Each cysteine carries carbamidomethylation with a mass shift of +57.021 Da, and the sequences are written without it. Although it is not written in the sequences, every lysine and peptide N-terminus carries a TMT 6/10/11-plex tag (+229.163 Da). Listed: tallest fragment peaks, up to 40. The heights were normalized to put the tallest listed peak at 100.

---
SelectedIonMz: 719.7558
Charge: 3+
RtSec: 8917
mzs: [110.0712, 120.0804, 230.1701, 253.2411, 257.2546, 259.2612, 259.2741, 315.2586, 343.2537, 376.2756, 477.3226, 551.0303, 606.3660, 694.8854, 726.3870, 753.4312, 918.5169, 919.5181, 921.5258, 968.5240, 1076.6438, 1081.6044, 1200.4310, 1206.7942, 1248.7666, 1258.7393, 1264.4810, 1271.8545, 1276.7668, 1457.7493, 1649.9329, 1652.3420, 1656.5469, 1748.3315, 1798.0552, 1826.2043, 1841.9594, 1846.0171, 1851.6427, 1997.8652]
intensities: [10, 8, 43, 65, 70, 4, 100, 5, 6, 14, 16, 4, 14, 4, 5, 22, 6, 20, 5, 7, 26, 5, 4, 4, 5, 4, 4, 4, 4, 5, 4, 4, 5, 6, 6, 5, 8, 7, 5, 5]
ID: IKNFDLSQFETK (confidence 99%)
Mods: only the fixed ones
Elemental formula: C91[13C]12H164N19[15N]3O27
Monoisotopic mass: 2156.2450 Da
Precursor error: +0.3 ppm
Cleavages seen: 9 of 11
Peak labels: tag ion 230.17; b5 1076.64; y4 753.43; y2 477.32; y1 376.28; y3 606.37; imm F 120.08; y6 968.52; b1 343.25; y10 1457.75; y7 1081.60; a7 1248.77; a1 315.26; b7 1276.77

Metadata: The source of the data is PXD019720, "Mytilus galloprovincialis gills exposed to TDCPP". Source species: Mytilus galloprovincialis. Recorded for this sample: run type: fraction series; material: gills; mixed conditions: control, solvent control (acetone) and TDCPP 10 µg/L at 7 and 28 days; extract: high pH reversed-phase peptide fraction; fraction: fraction 7. The proteins underwent trypsin digestion. Instrument | LTQ Orbitrap Elite.